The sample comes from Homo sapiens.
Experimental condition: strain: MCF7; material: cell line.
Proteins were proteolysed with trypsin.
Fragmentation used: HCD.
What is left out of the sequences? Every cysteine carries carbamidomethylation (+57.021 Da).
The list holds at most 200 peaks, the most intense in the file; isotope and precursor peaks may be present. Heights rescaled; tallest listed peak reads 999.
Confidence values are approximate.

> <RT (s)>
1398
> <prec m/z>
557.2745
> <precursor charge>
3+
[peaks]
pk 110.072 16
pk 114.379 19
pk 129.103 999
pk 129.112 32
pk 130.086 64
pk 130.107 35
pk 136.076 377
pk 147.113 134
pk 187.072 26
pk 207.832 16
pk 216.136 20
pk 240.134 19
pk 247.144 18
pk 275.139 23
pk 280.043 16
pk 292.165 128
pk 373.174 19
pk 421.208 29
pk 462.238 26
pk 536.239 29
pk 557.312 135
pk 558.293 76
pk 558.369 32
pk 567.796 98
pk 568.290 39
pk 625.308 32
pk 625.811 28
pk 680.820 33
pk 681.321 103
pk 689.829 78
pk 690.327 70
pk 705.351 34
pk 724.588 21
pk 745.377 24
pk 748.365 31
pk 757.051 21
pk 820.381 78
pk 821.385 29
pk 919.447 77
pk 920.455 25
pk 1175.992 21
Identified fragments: 147.113 y1, 462.238 y3, 705.351 y5, 820.381 y6, 919.447 y7, 567.796 y9++, 625.308 y10++, 689.829 y11++, 292.165 b2, 421.208 b3, 536.239 b4, 129.103 y1-H2O, 130.086 y1-NH3, 680.820 y11-H2O++, 681.321 y11-NH3++, 745.377 y12-NH3++, 275.139 b2-NH3, 216.136 int. SK, 373.174 int. KEN(+0.98), 136.076 imm(Y), 130.107 y1-H2O 13C, 625.811 y10++ 13C, 690.327 y11++ 13C, 821.385 y6 13C, 920.455 y7 13C
Best candidate: YKEN(+0.98)SKVDDKWEK, probability 0.99
Mods: deamidation on N4
Calculated monoisotopic mass: 1668.7995 Da
Error: +1.3 ppm
Intensity explained: 83%
Protein: Vacuolar protein sorting-associated protein 35 (VPS35, Q96QK1)
Precursor neutral mass: 1668.802 Da